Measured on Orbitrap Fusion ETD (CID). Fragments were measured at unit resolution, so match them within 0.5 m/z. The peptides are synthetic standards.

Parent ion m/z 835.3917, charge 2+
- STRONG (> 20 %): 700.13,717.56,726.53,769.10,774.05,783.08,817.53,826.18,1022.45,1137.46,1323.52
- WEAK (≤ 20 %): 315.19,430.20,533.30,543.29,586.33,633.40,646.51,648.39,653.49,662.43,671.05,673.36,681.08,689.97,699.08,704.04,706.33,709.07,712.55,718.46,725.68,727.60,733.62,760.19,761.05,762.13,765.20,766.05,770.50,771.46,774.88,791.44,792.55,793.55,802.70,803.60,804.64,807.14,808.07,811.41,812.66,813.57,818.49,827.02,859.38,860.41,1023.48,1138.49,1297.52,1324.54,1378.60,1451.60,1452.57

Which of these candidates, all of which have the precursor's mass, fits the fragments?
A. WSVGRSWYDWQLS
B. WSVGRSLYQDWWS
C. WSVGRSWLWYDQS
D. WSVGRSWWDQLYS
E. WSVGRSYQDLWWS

A
In terms of matched b and y ions, the counts are 16 for A, 8 for B, 9 for C, 8 for D and 9 for E.

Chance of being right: 99%
Peaks accounted for:
533.30 → y4
648.39 → y5
811.41 → y6
1297.52 → y10
699.08 → y11^2+
430.20 → b4
586.33 → b5
673.36 → b6
859.38 → b7
1022.45 → b8
1137.46 → b9
1323.52 → b10
1451.60 → b11
726.53 → b11^2+
783.08 → b12^2+
1378.60 → y11-18
689.97 → y11-18^2+
774.05 → b12-18^2+
826.18 → precursor-18^2+
860.41 → b7 isotope
1023.48 → b8 isotope
1138.49 → b9 isotope
1324.54 → b10 isotope
1452.57 → b11 isotope